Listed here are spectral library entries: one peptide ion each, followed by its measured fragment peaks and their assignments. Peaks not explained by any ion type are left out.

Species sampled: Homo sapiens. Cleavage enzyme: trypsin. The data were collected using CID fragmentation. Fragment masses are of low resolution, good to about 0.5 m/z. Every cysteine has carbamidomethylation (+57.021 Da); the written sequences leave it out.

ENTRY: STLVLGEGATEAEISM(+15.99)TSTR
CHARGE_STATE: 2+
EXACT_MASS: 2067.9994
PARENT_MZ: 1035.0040
#mz;Intensity;Annotation
464.3;7.79;y4+
514.4;5.80;b5+
611.4;19.37;y5+
680.5;7.46;y6-H2O+
698.5;100.00;y6+
699.5;16.43;y6+ iso1
739.6;5.24;b8-H2O+
794.7;6.04;y7-NH3+
810.7;9.36;b9-H2O+
811.6;52.54;y7+
812.7;7.56;y7+ iso1
826.3;13.40;y16-H2O++
828.7;7.32;b9+
835.1;13.31;y16++
875.9;10.18;y17-H2O++
884.8;11.32;y17++
911.8;7.37;b10-H2O+
922.7;12.67;y8-H2O+
940.7;34.99;y8+
941.8;12.98;y8+ iso1
994.6;9.70;y9-NH3+
1011.8;49.49;y9+
1012.9;10.30;y9+ iso1
1040.7;13.46;b11-H2O+
1041.8;9.09;b11-H2O+ iso1
1129.9;12.89;b12+
1130.8;4.94;b12+ iso1
1140.7;38.35;y10+
1141.8;8.83;y10+ iso1
1241.8;39.97;y11+
1242.8;15.10;y11+ iso1
1258.8;28.17;b13+
1259.8;8.47;b13+ iso1
1312.9;13.99;y12+
1314.0;6.43;y12+ iso1
1351.8;7.83;y13-H2O+
1353.8;22.63;b14-H2O+
1355.0;7.00;b14-H2O+ iso1
1369.9;49.68;y13+
1370.9;30.10;y13+ iso1
1371.9;47.29;b14+
1372.9;29.44;b14+ iso1
1441.1;4.97;b15-H2O+
1538.0;8.98;y15-H2O+
1539.1;10.28;y15-H2O+ iso1
1555.9;56.98;y15+
1556.9;9.83;y15+ iso1
1606.0;13.75;b16+
1607.1;5.30;b16+ iso1
1669.1;19.38;y16+
1670.0;5.82;y16+ iso1
1794.1;7.09;b18+
$$$$
Match confidence: 0.99